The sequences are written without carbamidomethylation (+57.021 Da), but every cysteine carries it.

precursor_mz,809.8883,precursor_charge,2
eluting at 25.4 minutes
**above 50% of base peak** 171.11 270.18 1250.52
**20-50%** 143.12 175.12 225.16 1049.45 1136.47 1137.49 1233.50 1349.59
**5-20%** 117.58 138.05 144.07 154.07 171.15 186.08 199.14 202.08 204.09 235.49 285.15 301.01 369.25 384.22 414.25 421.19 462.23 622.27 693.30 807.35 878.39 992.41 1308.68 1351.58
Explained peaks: 175.12 -> y1 +R | 462.23 -> y4 +TGE | 622.27 -> y5 +C | 693.30 -> y6 +A | 807.35 -> y7 +N | 878.39 -> y8 +A | 992.41 -> y9 +N | 1049.45 -> y10 +G | 1136.47 -> y11 +S | 1250.52 -> y12 +N | 1349.59 -> y13 +V | 171.11 -> b2 +AV | 270.18 -> b3 +V | 369.25 -> b4 +V | 1233.50 -> y12-NH3 | 143.12 -> a2 | 171.15 -> internal VV-CO | 199.14 -> internal VV | 202.08 -> internal NS
Plausible peptides: {"AVVVNSGNANACTGER": "99%"}
Modified residues: only the fixed ones
Formula: C63H107N23O25S
Calculated monoisotopic mass: 1617.7529 Da
Mass error: +5.6 ppm
Share of listed intensity explained: 74%
Cleavages seen: 12 of 15
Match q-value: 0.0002
From protein: Arginine biosynthesis bifunctional protein ArgJ (argJ, Q1PZS8)
Protein positions: 80-95

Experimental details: Organisms in this study: Candidatus Kuenenia stuttgartensis and Candidatus Brocadia sapporoensis. Experimental condition: material: enrichment culture biomass. The proteins underwent trypsin digestion. Run on Q Exactive, fragmented with HCD.